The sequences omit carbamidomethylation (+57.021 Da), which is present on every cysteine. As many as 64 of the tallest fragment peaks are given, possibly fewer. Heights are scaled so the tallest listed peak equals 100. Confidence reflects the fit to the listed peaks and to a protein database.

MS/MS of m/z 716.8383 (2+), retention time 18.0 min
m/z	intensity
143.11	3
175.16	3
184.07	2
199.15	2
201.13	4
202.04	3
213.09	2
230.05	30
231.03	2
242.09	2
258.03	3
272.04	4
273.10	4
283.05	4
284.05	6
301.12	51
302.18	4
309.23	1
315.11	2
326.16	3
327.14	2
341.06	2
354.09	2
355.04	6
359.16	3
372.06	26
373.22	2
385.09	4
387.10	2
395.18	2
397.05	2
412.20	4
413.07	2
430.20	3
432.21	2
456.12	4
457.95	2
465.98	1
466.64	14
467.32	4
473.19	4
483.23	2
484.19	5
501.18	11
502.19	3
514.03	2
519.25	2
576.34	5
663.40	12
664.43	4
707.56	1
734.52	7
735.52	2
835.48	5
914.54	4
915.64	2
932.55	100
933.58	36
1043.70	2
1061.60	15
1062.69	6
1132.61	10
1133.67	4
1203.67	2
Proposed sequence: NDAAEPTASGSGTVR (almost certain)
Modified residues: none
Chemical formula: C56H93N19O25
Theoretical neutral mass: 1431.6590 Da
Precursor error: +2.1 ppm
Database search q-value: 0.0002
Protein match: Protein HflC (BK022_00530, A0A1S1P5Q4)
Protein positions: 302-316
Taxon: Methylorubrum extorquens
Precursor neutral mass: 1431.662 Da
Peak identities: y1+ = 175.16 | y4+ = 432.21 | y6+ = 576.34 | y7+ = 663.40 | y8+ = 734.52 | y9+ = 835.48 | y10+ = 932.55 | y10++ = 466.64 | y11+ = 1061.60 | y12+ = 1132.61 | y13+ = 1203.67 | b2+ = 230.05 | b3+ = 301.12 | b4+ = 372.06 | b5+ = 501.18 | b2-NH3+ = 213.09 | b3-NH3+ = 284.05 | b4-NH3+ = 355.04 | b5-H2O+ = 483.23 | b5-NH3+ = 484.19 | a5+ = 473.19 | b4+ isotope = 373.22 | b5+ isotope = 502.19 | y7+ isotope = 664.43 | y8+ isotope = 735.52 | y10+ isotope = 933.58 | y11+ isotope = 1062.69 | y12+ isotope = 1133.67

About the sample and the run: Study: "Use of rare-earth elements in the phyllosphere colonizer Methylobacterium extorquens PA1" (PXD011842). The specimen is from Methylorubrum extorquens PA1. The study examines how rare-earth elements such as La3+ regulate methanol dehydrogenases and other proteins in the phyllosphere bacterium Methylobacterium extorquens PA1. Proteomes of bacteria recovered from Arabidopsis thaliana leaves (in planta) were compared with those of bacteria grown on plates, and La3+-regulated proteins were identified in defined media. Sample conditions: strain: PA1; material: bacterial cells. Cleaved with trypsin. Fragmentation was carried out by HCD, with Orbitrap Fusion as the instrument. Fragments were measured at unit resolution, so match them within 0.5 m/z.